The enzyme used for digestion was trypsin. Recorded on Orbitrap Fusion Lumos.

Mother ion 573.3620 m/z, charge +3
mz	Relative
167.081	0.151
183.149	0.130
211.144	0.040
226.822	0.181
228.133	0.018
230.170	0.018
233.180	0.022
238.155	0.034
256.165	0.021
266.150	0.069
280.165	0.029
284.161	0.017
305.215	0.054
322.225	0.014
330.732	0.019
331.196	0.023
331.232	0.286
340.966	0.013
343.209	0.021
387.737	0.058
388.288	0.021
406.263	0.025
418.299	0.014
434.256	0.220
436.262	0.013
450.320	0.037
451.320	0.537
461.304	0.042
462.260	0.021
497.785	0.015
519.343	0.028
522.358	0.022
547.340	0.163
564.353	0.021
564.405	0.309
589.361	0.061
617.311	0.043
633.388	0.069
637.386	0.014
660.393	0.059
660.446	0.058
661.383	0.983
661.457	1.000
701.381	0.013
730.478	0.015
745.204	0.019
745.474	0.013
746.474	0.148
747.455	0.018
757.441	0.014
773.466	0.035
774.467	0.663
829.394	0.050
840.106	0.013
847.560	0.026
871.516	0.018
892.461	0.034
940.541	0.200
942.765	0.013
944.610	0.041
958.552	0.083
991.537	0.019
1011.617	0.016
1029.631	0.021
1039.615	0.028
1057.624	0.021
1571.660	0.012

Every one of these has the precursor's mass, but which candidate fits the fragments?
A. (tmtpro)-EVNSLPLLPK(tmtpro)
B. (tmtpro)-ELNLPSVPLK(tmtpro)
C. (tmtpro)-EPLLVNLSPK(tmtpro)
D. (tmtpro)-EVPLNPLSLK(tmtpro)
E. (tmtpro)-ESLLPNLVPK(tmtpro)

B ((tmtpro)-ELNLPSVPLK(tmtpro)). b and y ions matched: 5 for A, 13 for B, 2 for C, 3 for D and 4 for E.

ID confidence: 95%
Peak assignments:
661.457: y3
661.383: b3
774.467: b4
451.320: y1
564.405: y2
331.232: y3++
434.256: b1
940.541: b6-H2O
547.340: b2
746.474: a4
183.149: internal-LP-CO
958.552: b6
266.150: internal-PSV-H2O
633.388: a3
305.215: intact tag
944.610: y6
211.144: internal-LP
1039.615: b7-H2O
519.343: a2
847.560: y5
406.263: a1
1057.624: b7
1029.631: a7
871.516: b5
228.133: internal-LN
284.161: internal-PSV
757.441: b4-NH3